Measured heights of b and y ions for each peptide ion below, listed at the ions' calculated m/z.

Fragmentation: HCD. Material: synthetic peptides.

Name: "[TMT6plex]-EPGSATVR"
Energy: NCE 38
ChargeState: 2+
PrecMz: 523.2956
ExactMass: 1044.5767
peak_mz: [175.119,274.187,359.213,590.326,600.319,671.356,687.378,772.404,871.472]
height: [709,70,719,40,100,230,999,390,140]
ann: ["y1","y2","b1","y6","b4","b5","y7","b6","b7"]

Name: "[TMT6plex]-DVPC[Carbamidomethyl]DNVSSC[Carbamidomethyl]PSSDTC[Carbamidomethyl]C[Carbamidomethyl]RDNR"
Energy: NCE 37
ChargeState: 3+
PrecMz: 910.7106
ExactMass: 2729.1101
peak_mz: [175.119,289.162,345.197,360.664,404.189,440.679,444.266,491.203,541.318,684.275,701.349,720.321,764.290,807.806,816.376,851.322,930.419,957.878,981.399,1015.391,1029.487,1143.933,1193.467,1203.551,1221.485,1278.506,1527.573]
height: [270,749,999,20,60,20,689,230,30,40,120,20,20,30,310,20,310,120,50,30,60,60,70,30,20,30,20]
ann: ["y1","y2","b1","y5++","y3","y6++","b2","y7++","b3","y11++","b4","y5","y12++","y13++","b5","y14++","b6","y16++","y7","y17++","b7","y19++","y20++","b9","b19++","b20++","y12"]

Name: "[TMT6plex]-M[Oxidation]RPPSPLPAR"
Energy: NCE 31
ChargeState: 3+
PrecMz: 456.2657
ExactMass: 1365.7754
peak_mz: [172.108,175.119,267.157,277.176,320.692,343.209,369.219,377.206,407.726,417.745,495.796,512.794,533.307,553.346,561.321,596.839,640.378,737.430,834.483]
height: [30,769,160,130,10,320,40,20,130,320,330,330,40,999,70,260,170,130,330]
ann: ["y3++","y1","b2++","y5++","y6++","y3","y7++","b1","b5++","y8++","y9++","b7++","b2","y5","b8++","b9++","y6","y7","y8"]

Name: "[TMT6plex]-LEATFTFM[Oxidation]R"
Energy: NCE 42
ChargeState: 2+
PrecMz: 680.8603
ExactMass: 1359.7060
peak_mz: [175.119,343.254,472.297,543.334,644.382,717.339,791.450,892.498,1039.566]
height: [999,589,679,569,949,30,480,450,60]
ann: ["y1","b1","b2","b3","b4","y5","b5","b6","b7"]

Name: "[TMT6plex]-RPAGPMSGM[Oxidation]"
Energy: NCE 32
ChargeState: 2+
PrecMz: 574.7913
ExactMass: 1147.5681
peak_mz: [166.053,223.075,306.195,310.107,354.721,386.271,420.242,463.758,492.268,538.200,554.361,595.221,611.383,763.311,839.476,926.508,983.529]
height: [809,390,90,280,230,410,420,519,999,150,110,110,170,260,440,320,330]
ann: ["y1","y2","b4++","y3","b5++","b1","b6++","b7++","b8++","y5","b3","y6","b4","y8","b6","b7","b8"]

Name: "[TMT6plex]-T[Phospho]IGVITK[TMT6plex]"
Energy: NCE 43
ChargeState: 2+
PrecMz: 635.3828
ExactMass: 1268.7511
peak_mz: [376.276,411.184,477.323,590.407,680.358,689.476,746.497,859.581]
height: [689,240,999,709,110,170,719,360]
ann: ["y1","b1","y2","y3","b4","y4","y5","y6"]

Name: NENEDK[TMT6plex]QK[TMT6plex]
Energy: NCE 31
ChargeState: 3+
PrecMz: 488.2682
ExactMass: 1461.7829
peak_mz: [244.093,252.671,358.136,376.276,431.300,488.813,504.334,553.335,610.356,674.877]
height: [210,20,50,260,360,410,190,350,999,50]
ann: ["b2","y2++","b3","y1","y3++","y4++","y2","y5++","y6++","y7++"]

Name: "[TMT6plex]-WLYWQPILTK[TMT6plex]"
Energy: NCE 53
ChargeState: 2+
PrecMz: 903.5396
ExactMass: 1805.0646
peak_mz: [376.276,416.250,477.323,529.334,590.407,692.397,800.544]
height: [180,999,130,400,60,90,10]
ann: ["y1","b1","y2","b2","y3","b3","y5"]

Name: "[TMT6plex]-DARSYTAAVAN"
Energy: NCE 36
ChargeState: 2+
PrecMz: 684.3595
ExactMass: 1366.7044
peak_mz: [133.061,204.098,303.166,345.197,411.719,462.243,497.761,533.280,572.335,582.814,618.333,994.516,1023.522,1065.553,1164.621,1235.658]
height: [170,160,10,90,20,70,270,999,10,689,350,30,50,130,40,10]
ann: ["y1","y2","y3","b1","b5++","b6++","b7++","b8++","b3","b9++","b10++","b7","y10","b8","b9","b10"]

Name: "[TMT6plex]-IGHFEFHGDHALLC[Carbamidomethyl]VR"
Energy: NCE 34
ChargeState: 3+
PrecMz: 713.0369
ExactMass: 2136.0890
peak_mz: [175.119,343.254,400.276,407.226,434.218,434.745,480.761,520.769,537.335,547.302,549.290,577.801,589.298,635.314,660.386,662.833,684.403,703.844,731.423,739.362,795.904,813.446,852.446,868.482,960.514,983.509,1040.531,1177.589,1269.621]
height: [949,330,170,579,180,170,240,300,569,360,260,290,809,719,519,470,350,729,899,290,220,779,150,899,649,210,999,270,430]
ann: ["y1","b1","b2","b5++","y3","y7++","b6++","y9++","b3","y4","b7++","b8++","y10++","b9++","y5","y11++","b4","b10++","y6","b11++","b12++","b5","b13++","y7","b6","y8","y9","y10","b9"]

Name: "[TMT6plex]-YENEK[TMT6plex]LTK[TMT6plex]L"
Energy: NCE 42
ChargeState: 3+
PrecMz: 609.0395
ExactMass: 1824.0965
peak_mz: [393.234,489.360,522.276,530.878,561.813,590.407,595.400,618.355,636.319,652.421,668.879,703.492,716.942,765.362,1122.620]
height: [771,542,771,457,599,999,143,257,314,342,228,571,285,571,57]
ann: ["b1","y2","b2","y5++","b5++","y3","y6++","b6++","b3","y7++","b7++","y4","y8++","b4","b5"]

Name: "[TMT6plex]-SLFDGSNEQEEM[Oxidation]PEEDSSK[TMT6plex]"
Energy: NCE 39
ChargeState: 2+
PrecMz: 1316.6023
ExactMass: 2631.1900
peak_mz: [317.202,376.276,430.286,463.308,550.340,577.355,665.367,692.382,749.403,794.409,836.435,923.452,950.478,1020.505,1079.521,1207.579,1336.622,1465.664]
height: [380,310,360,220,859,190,220,999,80,180,90,40,170,539,130,90,100,90]
ann: ["b1","y1","b2","y2","y3","b3","y4","b4","b5","y5","b6","y6","b7","y7","b8","b9","b10","b11"]

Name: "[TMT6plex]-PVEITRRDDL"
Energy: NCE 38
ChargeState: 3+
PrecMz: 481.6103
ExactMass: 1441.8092
peak_mz: [132.102,247.129,327.223,388.206,426.291,444.749,518.257,555.334,558.804,598.851,656.365,668.418]
height: [100,22,44,311,610,233,67,999,33,33,33,78]
ann: ["y1","y2","b1","y6++","b2","y7++","y4","b3","y9++","b8++","b9++","b4"]

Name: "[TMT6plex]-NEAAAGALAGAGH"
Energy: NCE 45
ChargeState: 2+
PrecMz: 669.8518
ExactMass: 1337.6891
peak_mz: [156.077,213.098,284.135,341.157,344.213,412.194,473.256,525.278,544.293,615.330,686.367,743.389,814.426,927.510,998.547,1055.568]
height: [999,490,70,100,160,50,340,10,360,380,200,500,340,60,20,10]
ann: ["y1","y2","y3","y4","b1","y5","b2","y6","b3","b4","b5","b6","b7","b8","b9","b10"]